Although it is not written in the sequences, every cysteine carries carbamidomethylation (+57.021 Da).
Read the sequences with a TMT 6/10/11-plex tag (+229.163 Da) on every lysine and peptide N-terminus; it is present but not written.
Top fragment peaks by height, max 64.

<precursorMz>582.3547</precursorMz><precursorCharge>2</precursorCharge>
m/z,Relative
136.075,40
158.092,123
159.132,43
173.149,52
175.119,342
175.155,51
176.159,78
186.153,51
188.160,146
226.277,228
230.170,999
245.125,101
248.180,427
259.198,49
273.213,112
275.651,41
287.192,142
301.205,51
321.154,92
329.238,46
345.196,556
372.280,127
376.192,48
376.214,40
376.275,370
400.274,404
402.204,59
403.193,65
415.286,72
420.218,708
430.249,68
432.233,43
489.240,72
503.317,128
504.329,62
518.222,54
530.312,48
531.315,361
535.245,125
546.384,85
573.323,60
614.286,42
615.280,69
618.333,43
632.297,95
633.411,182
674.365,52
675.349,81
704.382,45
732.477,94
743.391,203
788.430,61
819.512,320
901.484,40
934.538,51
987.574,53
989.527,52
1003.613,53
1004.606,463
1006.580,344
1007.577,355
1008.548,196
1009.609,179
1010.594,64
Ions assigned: 230.170 [tag ion], 345.196 [b1], 376.275 [y1], 432.233 [b2], 546.384 [y3], 618.333 [b4], 633.411 [y4], 675.349 [b5], 732.477 [y5], 788.430 [b6], 819.512 [y6]
Match: N[Deamidated]SVSGIK
Confidence: 99%
Other contenders: n/a
PTMs: deamidation on N1
Formula: C45[13C]8H92N10[15N]2O16
Calculated monoisotopic mass: 1162.6963 Da
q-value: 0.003
From protein: Pogo transposable element with ZNF domain (POGZ, Q7Z3K3)
Protein positions: 808-814
Taxon: Homo sapiens
Measured neutral mass: 1162.695 Da

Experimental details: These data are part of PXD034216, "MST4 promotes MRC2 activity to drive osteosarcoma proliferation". organism=Homo sapiens. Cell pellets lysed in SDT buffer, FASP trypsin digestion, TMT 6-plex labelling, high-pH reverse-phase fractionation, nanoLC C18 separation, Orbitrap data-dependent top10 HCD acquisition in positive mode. Sample conditions: strain: SaOS-2; material: osteosarcoma cells; tmt mix: MST4 overexpression and empty vector control, three replicates each. The protease used was trypsin. MS/MS on Orbitrap Fusion, fragmentation by HCD.